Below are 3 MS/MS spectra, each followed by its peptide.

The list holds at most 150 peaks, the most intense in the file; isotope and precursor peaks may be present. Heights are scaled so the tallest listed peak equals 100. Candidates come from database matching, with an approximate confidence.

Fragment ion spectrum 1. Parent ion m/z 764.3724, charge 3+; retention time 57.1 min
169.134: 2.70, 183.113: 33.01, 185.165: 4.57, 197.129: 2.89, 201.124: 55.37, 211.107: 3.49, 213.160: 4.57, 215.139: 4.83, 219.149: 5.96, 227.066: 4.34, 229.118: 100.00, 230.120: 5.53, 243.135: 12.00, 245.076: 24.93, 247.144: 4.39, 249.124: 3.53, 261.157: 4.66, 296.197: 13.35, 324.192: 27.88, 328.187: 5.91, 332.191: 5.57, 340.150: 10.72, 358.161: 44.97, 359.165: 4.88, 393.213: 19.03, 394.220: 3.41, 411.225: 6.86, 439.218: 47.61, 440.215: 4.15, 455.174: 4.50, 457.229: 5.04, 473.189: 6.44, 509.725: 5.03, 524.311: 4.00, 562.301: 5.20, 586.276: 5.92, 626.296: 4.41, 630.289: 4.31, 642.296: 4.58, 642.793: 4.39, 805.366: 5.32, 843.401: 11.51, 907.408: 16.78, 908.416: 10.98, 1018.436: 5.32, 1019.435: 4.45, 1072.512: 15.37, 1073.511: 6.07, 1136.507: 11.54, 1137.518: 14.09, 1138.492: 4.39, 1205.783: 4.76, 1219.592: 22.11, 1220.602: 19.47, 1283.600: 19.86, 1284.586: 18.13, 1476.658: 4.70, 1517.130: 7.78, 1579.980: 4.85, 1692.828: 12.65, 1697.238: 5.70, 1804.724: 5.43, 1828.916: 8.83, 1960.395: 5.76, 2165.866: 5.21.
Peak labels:
y2 +NK 261.157
y3 +A 332.191
y5 +FM[Oxidation] 626.296
y8 +GSH 907.408
y10 +TQ 1136.507
y11^2 +F 642.296
b2 +[Gln->pyro-Glu]-QV 211.107
b3 +L 324.192
b4 +D 439.218
y5-CH4SO 562.301
y9-NH3 1018.436
y9-NH3^2 509.725
y10-CH4SO 1072.512
y11-CH4SO 1219.592
a2 183.113
a3 296.197
a4 411.225
internal VLD 328.187
internal DLE-H2O 340.150
internal DLE 358.161
internal EDLV 457.229
internal DLED 473.189
internal DLE+i 359.165
y11^2+i 642.793
y8+i 908.416
y9-NH3+i 1019.435
y10-CH4SO+i 1073.511
y10+i 1137.518
y11-CH4SO+i 1220.602
Plausible peptides: {"[Gln->pyro-Glu]-QVLDLEDLVFTQGSHFM[Oxidation]ANK": 0.90}
Theoretical neutral mass: 2290.0940 Da | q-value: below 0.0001 | Source protein: U5 small nuclear ribonucleoprotein 200 kDa helicase (SNRNP200, O75643) | Protein's organism: Homo sapiens

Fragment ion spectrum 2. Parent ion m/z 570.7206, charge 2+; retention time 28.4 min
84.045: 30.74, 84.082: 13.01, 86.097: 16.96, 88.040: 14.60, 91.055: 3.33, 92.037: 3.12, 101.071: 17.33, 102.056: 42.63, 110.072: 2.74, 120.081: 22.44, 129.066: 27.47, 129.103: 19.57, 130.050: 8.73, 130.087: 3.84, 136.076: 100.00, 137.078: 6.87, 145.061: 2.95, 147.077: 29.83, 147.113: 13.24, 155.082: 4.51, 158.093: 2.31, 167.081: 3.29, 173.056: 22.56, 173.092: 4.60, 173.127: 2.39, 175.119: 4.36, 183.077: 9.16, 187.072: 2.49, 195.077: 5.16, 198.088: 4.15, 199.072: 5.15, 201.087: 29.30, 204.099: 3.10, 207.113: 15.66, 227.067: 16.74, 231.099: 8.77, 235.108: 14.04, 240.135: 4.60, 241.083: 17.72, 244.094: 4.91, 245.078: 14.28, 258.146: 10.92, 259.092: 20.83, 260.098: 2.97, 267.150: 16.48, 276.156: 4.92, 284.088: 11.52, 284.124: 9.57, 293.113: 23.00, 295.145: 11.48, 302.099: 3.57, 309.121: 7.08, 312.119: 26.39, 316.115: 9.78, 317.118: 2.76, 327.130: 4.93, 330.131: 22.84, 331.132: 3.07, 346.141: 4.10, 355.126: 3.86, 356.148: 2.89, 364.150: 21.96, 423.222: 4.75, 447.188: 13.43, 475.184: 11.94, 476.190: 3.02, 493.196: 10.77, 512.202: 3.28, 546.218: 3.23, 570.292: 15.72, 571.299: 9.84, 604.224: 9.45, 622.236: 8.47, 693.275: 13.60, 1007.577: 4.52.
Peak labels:
y2 +AG 147.077
y3 +G 204.099
b2 +EE 259.092
b3 +A 330.131
b4 +Y 493.196
b5 +E 622.236
b6 +A 693.275
y2-H2O 129.066
b2-H2O 241.083
b3-H2O 312.119
b4-H2O 475.184
b5-H2O 604.224
a1 102.056
a2 231.099
internal DGA 244.094
internal EDG-H2O 284.088
internal EDG 302.099
internal AED 316.115
internal EAY-H2O 346.141
internal EAY 364.150
imm(E-H2O) 84.045
imm(D) 88.040
imm(Y) 136.076
imm(Y)+i 137.078
b2+i 260.098
internal AED+i 317.118
b3+i 331.132
b4-H2O+i 476.190
Plausible peptides: {"EEAYEAEDGAG": 0.99}
Theoretical neutral mass: 1139.4255 Da | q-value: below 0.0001 | Source protein: WD repeat domain-containing protein 83 (WDR83, Q9BRX9) | Protein's organism: Homo sapiens

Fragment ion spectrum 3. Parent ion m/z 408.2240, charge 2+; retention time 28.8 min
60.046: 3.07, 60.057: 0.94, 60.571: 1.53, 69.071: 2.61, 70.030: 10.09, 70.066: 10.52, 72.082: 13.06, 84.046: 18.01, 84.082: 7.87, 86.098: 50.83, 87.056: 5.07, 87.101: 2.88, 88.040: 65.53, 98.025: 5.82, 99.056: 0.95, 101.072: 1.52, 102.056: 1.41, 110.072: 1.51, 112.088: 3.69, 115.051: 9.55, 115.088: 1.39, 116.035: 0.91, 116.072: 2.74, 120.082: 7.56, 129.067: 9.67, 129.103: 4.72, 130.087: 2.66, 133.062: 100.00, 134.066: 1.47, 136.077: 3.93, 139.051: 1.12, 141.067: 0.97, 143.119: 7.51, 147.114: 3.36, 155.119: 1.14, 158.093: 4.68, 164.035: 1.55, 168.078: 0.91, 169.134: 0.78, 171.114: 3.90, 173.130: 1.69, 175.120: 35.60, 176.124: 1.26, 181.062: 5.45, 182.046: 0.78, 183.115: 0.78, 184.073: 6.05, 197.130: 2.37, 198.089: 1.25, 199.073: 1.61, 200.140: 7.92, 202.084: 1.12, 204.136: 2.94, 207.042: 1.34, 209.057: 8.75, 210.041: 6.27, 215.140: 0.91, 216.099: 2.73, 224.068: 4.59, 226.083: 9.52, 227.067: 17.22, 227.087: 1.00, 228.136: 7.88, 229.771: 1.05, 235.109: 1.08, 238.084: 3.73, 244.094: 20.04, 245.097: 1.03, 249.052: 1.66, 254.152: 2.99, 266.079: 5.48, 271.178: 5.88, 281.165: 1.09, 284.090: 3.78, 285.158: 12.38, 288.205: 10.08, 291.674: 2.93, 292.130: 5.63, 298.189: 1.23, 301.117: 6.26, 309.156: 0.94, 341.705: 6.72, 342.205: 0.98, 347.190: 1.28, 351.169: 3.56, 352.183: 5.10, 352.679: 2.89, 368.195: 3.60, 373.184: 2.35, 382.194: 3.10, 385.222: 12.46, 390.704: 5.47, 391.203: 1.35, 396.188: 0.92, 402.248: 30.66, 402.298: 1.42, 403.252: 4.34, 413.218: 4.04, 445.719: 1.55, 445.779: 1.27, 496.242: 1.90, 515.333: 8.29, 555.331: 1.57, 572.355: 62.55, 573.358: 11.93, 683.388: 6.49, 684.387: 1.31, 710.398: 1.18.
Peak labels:
y1 +R 175.120
y2 +I 288.205
y3 +N 402.248
y4 +I 515.333
y5 +G 572.355
b2 +DQ 244.094
b3 +G 301.117
y1-NH3 158.093
y2-NH3 271.178
y3-NH3 385.222
y5-NH3 555.331
y6-NH3 683.388
b2-H2O 226.083
b2-NH3 227.067
b3-NH3 284.090
b4-H2O 396.188
a1 88.040
a2 216.099
internal GI-CO 143.119
internal GI 171.114
internal IN-CO 200.140
internal IN 228.136
internal GIN 285.158
internal QGIN 413.218
imm(Q-NH3) 84.046
imm(L/I) 86.098
imm(N) 87.056
imm(Q) 101.072
imm(R-NH3) 112.088
imm(L/I)+i 87.101
y1+i 176.124
b2-H2O+i 227.087
b2+i 245.097
y3+i 403.252
y5+i 573.358
y6-NH3+i 684.387
Plausible peptides: {"DQGINIR": 0.99}
Theoretical neutral mass: 814.4297 Da | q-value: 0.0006 | Source protein: Clathrin interactor 1 (CLINT1, Q14677) | Protein's organism: Homo sapiens

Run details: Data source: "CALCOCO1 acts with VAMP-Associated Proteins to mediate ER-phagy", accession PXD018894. Material from Homo sapiens was analysed. The sample: strain: Flp-In T-REx HEK293; material: cell lysate; genotype: stable expression of EGFP-CALCOCO1; treatment: bait: EGFP-CALCOCO1; extract: GFP immunoprecipitate. enzyme=trypsin. Recorded with HCD fragmentation (instrument: Q Exactive).